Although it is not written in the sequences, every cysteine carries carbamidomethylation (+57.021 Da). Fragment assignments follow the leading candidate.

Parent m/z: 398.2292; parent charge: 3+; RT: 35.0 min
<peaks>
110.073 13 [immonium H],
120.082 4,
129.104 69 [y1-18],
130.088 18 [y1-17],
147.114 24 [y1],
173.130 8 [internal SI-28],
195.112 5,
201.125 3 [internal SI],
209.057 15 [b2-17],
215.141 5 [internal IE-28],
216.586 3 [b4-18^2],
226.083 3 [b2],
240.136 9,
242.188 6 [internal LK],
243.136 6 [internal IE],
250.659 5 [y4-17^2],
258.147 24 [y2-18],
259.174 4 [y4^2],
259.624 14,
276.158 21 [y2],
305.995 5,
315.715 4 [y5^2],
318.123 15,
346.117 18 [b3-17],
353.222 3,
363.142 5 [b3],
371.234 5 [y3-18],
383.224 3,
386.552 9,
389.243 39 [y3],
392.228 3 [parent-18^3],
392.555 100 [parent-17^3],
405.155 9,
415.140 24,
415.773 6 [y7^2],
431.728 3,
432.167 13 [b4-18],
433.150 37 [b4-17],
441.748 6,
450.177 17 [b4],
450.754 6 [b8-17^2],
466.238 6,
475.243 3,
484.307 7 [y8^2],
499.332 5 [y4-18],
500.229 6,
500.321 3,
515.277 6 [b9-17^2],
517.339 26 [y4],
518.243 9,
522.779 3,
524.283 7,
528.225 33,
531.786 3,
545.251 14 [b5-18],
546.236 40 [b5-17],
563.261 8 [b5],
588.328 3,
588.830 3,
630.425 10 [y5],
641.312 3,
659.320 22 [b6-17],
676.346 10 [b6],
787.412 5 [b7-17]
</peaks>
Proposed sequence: (pyro)-QNHSILKIEK (very high, 99%)
Mods: cyclisation to pyroglutamate on the N-terminus
Theoretical neutral mass: 1191.6612 Da
Mass error: +3.8 ppm
Neutral mass: 1191.666 Da
Residues the ladder does not order: Q1-N2

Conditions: Species: Homo sapiens. The digesting enzyme was trypsin. Tandem mass spectra were obtained by HCD.